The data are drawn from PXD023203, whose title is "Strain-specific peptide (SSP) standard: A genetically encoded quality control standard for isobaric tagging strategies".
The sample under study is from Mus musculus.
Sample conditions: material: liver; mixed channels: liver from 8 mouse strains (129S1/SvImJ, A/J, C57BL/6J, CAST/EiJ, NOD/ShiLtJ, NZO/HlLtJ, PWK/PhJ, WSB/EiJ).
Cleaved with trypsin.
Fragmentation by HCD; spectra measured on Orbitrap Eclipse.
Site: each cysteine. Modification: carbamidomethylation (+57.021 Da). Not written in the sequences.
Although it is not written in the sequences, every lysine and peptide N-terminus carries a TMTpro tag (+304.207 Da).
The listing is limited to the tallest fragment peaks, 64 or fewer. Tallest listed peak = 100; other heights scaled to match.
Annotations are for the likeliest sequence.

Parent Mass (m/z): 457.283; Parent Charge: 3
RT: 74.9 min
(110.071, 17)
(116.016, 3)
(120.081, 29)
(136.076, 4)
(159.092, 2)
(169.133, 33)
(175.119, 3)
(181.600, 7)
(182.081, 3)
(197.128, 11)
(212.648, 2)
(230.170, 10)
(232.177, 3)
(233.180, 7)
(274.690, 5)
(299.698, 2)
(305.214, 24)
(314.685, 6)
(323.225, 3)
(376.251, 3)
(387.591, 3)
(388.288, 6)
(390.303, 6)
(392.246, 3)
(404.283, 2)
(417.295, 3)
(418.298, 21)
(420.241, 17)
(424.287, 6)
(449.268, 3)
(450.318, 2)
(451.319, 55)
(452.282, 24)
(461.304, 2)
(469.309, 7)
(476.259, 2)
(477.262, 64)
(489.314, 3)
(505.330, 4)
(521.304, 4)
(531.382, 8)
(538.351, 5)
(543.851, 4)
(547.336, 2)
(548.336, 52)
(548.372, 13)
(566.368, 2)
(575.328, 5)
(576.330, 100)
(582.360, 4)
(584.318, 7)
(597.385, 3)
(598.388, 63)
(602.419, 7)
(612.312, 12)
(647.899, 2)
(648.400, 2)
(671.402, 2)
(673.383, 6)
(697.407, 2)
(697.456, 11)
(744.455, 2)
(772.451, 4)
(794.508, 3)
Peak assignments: y1 (451.319), y2 (598.388), y2^2 (299.698), y3 (697.456), y4 (794.508), b1 (420.241), b2 (477.262), b3 (576.330), b4 (673.383), b5 (772.451), a1 (392.246), a2 (449.268), a3 (548.336), a5 (744.455), int VP-CO (169.133), int VP (197.128), imm. F (120.081), tag ion (305.214)
Candidate sequences:
#1 DGVPVFK | 98%
PTMs: only the fixed ones | Elemental formula: C52[13C]14H106N10[15N]4O16 | Monoisotopic mass: 1368.8262 Da | Bonds covered: 6 of 6 | Species: Mus musculus